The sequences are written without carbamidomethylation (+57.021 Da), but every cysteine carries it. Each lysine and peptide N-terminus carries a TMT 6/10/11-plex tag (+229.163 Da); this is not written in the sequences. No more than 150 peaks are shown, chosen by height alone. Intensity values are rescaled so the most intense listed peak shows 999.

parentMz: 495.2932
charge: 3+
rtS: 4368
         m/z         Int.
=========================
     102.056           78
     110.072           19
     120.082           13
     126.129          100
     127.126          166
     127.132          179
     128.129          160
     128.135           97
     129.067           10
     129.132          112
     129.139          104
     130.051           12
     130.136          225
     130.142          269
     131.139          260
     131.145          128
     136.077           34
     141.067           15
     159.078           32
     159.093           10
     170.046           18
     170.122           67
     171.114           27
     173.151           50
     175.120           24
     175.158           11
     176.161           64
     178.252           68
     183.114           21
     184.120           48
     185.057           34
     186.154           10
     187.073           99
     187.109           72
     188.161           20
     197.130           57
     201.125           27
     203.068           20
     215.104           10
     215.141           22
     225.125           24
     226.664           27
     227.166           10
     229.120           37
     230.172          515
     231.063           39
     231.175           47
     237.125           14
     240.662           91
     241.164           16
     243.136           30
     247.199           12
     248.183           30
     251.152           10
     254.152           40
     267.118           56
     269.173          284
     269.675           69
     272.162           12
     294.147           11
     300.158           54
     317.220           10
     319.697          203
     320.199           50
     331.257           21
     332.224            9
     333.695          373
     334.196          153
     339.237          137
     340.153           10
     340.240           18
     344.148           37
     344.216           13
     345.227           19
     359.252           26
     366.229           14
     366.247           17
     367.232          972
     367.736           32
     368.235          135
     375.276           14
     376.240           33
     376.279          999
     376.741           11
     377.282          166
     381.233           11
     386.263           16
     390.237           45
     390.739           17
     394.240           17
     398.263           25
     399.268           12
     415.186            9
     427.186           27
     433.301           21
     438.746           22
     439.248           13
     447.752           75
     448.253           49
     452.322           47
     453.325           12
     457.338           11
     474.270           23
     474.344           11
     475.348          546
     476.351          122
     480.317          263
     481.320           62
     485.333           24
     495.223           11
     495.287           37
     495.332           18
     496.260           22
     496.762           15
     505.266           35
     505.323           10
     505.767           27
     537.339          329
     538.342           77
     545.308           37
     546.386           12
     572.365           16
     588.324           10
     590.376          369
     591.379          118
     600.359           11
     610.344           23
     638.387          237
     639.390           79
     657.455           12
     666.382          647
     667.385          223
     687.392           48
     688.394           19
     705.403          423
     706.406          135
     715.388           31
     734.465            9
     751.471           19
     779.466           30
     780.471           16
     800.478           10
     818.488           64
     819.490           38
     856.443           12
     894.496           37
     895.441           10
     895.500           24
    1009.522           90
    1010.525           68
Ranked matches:
1. HLGELDDVK - high, 99%
Elemental formula: C60[13C]8H112N14[15N]2O20
Theoretical neutral mass: 1482.8448 Da
Precursor mass error: +8.7 ppm
Explained intensity: 87%
Bond coverage: 8 of 8
Source protein: CO-methylating acetyl-CoA synthase (Dhaf_2797, B8FXA2)
Position in protein: 251-259
Termini: one end was not made by the enzyme
Fragment matches: Imm-E = 102.056, Imm-H = 110.072, reporter ion = 126.129, reporter ion = 127.126, reporter ion = 127.132, reporter ion = 128.129, reporter ion = 128.135, reporter ion = 129.132, reporter ion = 129.139, reporter ion = 130.136, reporter ion = 130.142, reporter ion = 131.139, reporter ion = 131.145, int GE-CO = 159.078, int LG = 171.114, b1²⁺ = 184.120, int GE = 187.073, int DV-CO = 187.109, int LD-CO = 201.125, int DD-CO = 203.068, int DV = 215.104, int EL-CO = 215.141, int EL-H2O = 225.125, int LD = 229.120, tag ion = 230.172, int DD = 231.063, tag ion 13C = 231.175, b2²⁺ = 240.662, b2²⁺ 13C = 241.164, int EL = 243.136, b3²⁺ = 269.173, b3²⁺ 13C = 269.675, int LGE = 300.158, b4²⁺ = 333.695, b4²⁺ 13C = 334.196, a1 = 339.237, a1 13C = 340.240, int LDD = 344.148, y1-NH3 = 359.252, b1 = 367.232, b1 13C = 368.235, y1 = 376.279, y1 13C = 377.282, b5-H2O²⁺ = 381.233, b5²⁺ = 390.237, b5²⁺ 13C = 390.739, int GELD = 415.186, b6-H2O²⁺ = 438.746, b6-H2O²⁺ 13C = 439.248, b6²⁺ = 447.752, b6²⁺ 13C = 448.253, a2 = 452.322, a2 13C = 453.325, y2-H2O = 457.338, y6²⁺ = 474.270, y2 = 475.348, y2 13C = 476.351, b2 = 480.317, b2 13C = 481.320, b7²⁺ = 505.266, b7²⁺ 13C = 505.767, b3 = 537.339, b3 13C = 538.342, y3-H2O = 572.365, y3 = 590.376, y3 13C = 591.379, a4 = 638.387, a4 13C = 639.390, b4 = 666.382, b4 13C = 667.385, y4-H2O = 687.392, y4-H2O 13C = 688.394, y4 = 705.403, y4 13C = 706.406, a5 = 751.471, b5 = 779.466, b5 13C = 780.471, y5-H2O = 800.478, y5 = 818.488, y5 13C = 819.490, b6 = 894.496, b6 13C = 895.500, b7 = 1009.522, b7 13C = 1010.525

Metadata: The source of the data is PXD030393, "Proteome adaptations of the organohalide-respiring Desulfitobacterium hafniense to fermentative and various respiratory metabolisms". The biological source of the sample is Desulfitobacterium hafniense DCB-2. Sample conditions: strain: DCB-2; material: cells; extract: OFF-Gel peptide fraction; fraction: 02. For digestion, trypsin was used. Which instrument and fragmentation? Orbitrap Fusion Lumos and HCD.